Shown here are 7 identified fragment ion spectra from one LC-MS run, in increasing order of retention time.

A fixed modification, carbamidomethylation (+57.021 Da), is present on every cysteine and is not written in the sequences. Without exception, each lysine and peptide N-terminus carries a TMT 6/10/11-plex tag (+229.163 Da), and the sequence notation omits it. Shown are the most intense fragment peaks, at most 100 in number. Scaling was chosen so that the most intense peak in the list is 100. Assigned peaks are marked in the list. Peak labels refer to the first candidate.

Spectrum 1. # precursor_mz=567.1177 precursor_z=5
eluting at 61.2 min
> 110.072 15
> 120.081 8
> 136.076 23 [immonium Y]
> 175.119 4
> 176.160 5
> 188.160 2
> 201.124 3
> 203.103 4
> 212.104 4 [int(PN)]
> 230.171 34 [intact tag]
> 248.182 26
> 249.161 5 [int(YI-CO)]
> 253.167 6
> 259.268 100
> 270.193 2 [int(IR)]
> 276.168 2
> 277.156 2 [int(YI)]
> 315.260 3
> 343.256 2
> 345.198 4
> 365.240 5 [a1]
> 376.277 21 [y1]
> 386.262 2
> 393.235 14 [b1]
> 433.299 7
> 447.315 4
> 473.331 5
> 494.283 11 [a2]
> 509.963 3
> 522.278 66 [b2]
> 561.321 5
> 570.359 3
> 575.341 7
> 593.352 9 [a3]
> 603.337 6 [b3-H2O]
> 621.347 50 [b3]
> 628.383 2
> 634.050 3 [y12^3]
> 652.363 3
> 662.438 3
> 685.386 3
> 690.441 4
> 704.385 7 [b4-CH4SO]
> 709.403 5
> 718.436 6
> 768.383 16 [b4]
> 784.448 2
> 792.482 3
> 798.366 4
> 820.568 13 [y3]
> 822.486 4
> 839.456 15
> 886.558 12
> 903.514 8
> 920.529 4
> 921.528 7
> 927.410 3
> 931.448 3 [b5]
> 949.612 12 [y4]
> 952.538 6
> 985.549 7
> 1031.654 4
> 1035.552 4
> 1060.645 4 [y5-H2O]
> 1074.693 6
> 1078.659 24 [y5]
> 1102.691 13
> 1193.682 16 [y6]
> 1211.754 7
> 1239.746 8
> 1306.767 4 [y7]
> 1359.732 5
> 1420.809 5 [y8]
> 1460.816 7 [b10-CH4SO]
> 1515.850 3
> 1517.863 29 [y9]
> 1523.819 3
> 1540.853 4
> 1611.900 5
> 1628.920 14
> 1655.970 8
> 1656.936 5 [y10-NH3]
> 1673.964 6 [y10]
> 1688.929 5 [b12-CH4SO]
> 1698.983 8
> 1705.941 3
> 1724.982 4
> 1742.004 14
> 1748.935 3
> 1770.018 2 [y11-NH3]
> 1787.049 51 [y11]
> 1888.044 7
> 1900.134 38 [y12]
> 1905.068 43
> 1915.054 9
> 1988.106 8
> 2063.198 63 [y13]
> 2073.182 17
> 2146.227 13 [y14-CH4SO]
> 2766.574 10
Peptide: YEVM[+15.9949]YIIRPNIDEESKK as its M+1 isotope (0.99)
Theoretical neutral mass: 2829.5555 Da
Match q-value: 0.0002

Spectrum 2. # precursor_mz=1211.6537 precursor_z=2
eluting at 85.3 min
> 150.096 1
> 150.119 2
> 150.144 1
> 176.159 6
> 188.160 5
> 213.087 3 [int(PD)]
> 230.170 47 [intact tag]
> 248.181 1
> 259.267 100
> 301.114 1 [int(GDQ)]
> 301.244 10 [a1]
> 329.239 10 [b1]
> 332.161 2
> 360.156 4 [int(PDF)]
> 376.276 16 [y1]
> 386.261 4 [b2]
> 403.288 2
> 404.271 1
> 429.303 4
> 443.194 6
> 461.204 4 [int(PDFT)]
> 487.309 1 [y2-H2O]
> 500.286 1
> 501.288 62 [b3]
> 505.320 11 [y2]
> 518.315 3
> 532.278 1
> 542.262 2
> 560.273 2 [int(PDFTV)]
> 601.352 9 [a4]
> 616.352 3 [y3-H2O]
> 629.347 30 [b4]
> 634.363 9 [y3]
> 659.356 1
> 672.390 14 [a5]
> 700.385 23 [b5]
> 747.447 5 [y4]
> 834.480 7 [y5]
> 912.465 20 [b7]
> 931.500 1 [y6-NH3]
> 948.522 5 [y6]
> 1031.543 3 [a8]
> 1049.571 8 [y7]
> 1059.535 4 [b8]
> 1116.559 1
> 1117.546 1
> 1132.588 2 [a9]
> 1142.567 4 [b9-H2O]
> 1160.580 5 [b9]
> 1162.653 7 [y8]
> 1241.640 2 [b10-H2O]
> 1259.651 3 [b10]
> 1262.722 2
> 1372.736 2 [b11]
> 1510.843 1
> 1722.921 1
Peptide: VGDQAPDFTVLTNSLEEK as its M+1 isotope (0.99)
Theoretical neutral mass: 2420.2841 Da
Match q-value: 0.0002

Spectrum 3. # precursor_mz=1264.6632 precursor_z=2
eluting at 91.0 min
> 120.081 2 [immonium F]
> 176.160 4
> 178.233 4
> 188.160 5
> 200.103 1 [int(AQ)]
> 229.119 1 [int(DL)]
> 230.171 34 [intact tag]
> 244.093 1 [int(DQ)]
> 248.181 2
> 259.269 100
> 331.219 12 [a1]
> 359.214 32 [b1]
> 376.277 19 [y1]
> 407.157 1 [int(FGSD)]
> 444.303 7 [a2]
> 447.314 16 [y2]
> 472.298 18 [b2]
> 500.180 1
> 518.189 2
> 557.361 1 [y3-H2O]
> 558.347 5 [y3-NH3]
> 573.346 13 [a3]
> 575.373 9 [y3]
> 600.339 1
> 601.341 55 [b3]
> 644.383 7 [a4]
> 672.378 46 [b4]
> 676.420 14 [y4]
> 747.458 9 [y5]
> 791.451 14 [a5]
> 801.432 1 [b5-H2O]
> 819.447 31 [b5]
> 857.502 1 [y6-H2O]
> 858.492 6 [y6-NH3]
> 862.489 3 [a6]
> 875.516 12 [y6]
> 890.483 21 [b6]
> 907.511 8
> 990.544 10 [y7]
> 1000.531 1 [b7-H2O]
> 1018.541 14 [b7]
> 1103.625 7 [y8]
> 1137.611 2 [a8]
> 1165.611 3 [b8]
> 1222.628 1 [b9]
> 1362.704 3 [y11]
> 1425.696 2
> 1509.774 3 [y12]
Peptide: ELEAFAQFGSDLDQATQAK as its M+1 isotope (0.99)
Theoretical neutral mass: 2526.3008 Da
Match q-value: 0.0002

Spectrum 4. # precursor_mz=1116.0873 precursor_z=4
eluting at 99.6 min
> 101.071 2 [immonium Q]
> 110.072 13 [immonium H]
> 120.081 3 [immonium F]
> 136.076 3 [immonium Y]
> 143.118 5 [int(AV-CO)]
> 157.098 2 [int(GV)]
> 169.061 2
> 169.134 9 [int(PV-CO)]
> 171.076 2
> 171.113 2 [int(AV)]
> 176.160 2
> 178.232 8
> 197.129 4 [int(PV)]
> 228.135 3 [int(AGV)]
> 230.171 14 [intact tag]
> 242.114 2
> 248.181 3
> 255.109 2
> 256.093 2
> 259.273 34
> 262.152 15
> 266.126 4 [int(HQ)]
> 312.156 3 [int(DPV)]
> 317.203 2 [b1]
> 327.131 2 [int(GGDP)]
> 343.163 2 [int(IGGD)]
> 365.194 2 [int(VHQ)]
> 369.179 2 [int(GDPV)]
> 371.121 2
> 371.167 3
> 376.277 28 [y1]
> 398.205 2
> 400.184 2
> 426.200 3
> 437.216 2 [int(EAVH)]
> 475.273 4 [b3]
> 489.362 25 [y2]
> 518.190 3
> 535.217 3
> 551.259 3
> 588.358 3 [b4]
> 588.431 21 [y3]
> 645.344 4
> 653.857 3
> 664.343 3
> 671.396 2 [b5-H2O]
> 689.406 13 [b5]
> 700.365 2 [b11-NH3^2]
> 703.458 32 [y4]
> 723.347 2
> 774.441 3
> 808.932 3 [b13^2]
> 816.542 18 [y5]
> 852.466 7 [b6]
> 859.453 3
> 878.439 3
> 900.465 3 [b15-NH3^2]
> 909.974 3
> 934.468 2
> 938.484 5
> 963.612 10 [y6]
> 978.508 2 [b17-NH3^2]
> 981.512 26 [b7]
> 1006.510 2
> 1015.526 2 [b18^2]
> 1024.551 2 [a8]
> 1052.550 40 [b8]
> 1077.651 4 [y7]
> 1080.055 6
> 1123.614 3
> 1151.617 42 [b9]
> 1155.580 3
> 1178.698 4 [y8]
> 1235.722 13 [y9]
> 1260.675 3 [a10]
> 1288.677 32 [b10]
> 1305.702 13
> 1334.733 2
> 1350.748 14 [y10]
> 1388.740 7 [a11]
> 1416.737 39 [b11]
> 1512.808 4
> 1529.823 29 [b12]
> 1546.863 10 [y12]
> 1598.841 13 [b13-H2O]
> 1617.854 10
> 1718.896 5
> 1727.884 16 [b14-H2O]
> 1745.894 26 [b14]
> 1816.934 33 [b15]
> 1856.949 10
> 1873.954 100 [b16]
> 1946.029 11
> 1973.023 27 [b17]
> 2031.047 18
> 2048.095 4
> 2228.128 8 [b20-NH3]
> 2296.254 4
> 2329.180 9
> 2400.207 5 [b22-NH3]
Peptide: SGTLTYEAVHQLSEAGVGQSTAVGIGGDPVN[+0.9840]GTNFIDVLK (0.90)
Theoretical neutral mass: 4460.3117 Da

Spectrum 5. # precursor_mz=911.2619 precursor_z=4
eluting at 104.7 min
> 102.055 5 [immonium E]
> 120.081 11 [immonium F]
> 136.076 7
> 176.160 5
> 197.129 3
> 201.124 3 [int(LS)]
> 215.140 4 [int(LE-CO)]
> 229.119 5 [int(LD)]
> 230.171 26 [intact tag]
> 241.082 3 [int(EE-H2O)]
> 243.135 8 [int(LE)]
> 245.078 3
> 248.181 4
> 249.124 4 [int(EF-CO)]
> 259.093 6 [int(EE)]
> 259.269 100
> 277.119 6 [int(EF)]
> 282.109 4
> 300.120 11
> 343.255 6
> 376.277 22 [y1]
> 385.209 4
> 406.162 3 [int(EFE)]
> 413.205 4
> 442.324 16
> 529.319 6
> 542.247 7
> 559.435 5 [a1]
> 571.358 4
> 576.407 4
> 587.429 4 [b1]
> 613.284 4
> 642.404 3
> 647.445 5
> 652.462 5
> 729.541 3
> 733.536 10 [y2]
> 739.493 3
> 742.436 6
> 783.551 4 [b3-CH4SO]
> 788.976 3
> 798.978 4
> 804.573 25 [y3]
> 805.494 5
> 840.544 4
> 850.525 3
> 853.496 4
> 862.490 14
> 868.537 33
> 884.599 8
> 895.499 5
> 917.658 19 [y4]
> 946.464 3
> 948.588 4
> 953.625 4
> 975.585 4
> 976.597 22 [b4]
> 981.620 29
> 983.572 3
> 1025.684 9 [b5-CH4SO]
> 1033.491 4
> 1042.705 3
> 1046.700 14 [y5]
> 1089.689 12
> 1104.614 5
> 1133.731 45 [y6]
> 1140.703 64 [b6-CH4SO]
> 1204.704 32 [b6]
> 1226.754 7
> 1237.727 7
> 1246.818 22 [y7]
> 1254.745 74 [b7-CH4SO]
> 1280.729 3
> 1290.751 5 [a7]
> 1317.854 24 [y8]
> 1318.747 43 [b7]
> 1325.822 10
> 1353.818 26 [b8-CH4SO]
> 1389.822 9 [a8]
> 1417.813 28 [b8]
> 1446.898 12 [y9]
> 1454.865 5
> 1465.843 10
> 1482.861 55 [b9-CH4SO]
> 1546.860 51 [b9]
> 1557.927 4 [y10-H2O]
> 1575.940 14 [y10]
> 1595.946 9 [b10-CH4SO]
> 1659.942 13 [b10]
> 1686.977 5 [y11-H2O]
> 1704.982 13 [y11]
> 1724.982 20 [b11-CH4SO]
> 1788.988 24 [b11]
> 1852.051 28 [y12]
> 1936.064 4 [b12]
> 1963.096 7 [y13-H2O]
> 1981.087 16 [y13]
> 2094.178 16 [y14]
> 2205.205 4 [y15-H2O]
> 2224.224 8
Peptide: KM[+15.9949]LELDNVELEFEEEALSEIAKK as its M+2 isotope (0.99)
Theoretical neutral mass: 3639.0140 Da
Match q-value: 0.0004

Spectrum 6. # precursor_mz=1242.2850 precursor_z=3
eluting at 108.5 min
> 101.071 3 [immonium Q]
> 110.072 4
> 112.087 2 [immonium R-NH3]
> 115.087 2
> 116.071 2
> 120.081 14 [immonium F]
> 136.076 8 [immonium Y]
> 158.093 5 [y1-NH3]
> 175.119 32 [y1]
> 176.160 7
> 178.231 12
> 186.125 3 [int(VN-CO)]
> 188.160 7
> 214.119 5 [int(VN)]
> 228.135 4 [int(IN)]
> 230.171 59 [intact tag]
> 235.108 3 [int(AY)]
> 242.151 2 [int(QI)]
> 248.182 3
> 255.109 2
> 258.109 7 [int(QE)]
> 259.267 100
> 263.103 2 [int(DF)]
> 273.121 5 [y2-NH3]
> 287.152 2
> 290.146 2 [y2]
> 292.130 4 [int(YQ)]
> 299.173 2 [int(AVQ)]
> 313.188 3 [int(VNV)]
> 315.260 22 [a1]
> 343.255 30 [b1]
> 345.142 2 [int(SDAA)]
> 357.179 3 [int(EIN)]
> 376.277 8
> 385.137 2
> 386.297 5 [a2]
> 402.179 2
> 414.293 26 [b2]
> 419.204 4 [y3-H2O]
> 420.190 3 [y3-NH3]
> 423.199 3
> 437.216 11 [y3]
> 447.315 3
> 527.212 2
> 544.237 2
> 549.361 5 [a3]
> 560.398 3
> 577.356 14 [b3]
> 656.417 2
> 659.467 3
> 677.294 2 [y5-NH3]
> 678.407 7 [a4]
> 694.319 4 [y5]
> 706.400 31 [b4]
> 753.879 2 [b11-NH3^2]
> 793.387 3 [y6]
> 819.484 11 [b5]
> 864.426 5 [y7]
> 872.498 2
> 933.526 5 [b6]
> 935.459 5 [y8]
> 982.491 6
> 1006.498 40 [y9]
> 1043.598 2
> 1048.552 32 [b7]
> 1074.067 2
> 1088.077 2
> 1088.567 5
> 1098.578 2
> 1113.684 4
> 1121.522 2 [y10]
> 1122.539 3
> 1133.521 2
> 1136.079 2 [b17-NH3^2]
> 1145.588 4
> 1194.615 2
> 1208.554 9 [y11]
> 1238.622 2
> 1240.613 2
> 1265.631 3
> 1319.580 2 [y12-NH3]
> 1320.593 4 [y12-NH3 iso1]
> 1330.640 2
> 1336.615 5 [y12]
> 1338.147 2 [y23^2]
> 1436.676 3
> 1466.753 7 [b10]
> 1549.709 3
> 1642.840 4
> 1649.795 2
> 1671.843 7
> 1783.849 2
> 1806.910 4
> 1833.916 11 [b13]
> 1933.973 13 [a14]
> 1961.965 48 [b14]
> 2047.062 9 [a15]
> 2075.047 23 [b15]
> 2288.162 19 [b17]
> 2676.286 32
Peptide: LAYEINDFRDGFYQIVNVQSDAAAVQEFDR as its M+2 isotope (0.98)
Theoretical neutral mass: 3721.8215 Da
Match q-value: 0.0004

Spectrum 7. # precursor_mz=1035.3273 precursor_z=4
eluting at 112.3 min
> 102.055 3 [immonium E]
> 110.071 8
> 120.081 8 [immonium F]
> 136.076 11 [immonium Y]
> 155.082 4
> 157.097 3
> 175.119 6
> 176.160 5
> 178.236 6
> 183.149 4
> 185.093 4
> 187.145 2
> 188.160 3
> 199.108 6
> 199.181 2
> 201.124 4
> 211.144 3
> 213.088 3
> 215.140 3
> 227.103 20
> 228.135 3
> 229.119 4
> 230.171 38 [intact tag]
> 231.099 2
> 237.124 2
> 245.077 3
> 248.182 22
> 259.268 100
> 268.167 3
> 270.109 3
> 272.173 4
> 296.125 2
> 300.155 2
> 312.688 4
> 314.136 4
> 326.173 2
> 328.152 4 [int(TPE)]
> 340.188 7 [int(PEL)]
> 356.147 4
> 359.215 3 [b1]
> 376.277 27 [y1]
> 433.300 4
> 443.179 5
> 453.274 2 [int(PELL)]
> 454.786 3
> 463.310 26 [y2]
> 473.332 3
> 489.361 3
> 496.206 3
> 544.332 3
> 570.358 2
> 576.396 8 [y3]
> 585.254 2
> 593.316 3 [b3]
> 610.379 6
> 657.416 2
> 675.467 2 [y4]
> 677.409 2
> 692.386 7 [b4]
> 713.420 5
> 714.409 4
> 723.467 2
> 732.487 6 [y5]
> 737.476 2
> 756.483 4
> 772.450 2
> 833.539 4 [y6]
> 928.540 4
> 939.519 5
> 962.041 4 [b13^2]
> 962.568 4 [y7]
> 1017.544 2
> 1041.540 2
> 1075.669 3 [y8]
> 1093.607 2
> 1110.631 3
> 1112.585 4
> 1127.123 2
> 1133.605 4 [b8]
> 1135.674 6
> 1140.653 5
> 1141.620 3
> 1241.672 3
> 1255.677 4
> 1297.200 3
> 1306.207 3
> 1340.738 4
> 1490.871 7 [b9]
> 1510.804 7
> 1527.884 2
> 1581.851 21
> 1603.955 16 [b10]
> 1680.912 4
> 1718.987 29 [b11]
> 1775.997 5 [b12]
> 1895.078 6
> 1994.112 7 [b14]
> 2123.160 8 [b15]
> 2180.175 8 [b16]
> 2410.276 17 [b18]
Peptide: EYAVVNLDKLN[+0.9840]GFAEGTEVTPELLLETGVISK as its M+1 isotope (0.90)
Theoretical neutral mass: 4136.2753 Da

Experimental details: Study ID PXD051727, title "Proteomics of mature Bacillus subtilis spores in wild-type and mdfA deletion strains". Sampled organism(s): Bacillus subtilis PY79. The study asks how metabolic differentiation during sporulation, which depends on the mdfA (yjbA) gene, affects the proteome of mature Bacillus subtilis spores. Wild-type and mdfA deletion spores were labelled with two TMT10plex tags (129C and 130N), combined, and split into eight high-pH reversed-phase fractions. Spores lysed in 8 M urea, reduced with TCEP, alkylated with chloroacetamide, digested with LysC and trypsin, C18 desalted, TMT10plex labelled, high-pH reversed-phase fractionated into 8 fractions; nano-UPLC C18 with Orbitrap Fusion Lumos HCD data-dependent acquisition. Recorded for this sample: strain: PY79; material: mature spores; extract: high pH reversed-phase peptide fraction; fraction: 4. The protein sample was treated with trypsin for digestion.